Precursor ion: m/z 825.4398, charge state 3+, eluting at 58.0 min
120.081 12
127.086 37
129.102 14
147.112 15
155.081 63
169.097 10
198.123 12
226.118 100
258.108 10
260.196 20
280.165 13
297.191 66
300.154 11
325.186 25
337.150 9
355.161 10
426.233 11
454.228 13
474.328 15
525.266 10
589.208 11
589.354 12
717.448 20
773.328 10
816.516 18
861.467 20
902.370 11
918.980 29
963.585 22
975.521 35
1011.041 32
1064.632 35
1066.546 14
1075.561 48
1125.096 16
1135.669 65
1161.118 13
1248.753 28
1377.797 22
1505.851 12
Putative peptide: GPAVEALDSEQEIATFVKDTILK
Estimated confidence: confident, 99%
Precursor mass error: +1.0 ppm; Cleavages seen: 19 of 22; Protein: Titin (TTN, Q8WZ42); Protein's organism: Homo sapiens
Annotation:
  120.081 immonium F
  127.086 a2
  129.102 y1-H2O
  147.112 y1
  155.081 b2
  169.097 PA internal
  198.123 a3
  226.118 b3
  258.108 EQ internal
  260.196 y2
  297.191 a4
  300.154 AVE internal
  325.186 b4
  426.233 a5
  454.228 b5
  474.328 y4
  525.266 b6
  589.354 y5
  717.448 y6
  816.516 y7
  861.467 y15 2+
  918.980 y16 2+
  963.585 y8
  975.521 y17 2+
  1011.041 y18 2+
  1064.632 y9
  1075.561 y19 2+
  1125.096 y20 2+
  1135.669 y10
  1248.753 y11
  1377.797 y12
  1505.851 y13

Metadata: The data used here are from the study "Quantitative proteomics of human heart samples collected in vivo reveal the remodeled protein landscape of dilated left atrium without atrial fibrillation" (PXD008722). The analysed material came from Homo sapiens. Conditions of this sample: material: right atrium biopsy; clinical group: mitral valve regurgitation; fraction: 11. Protease used: trypsin. MS instrument: Q Exactive | fragmentation: HCD.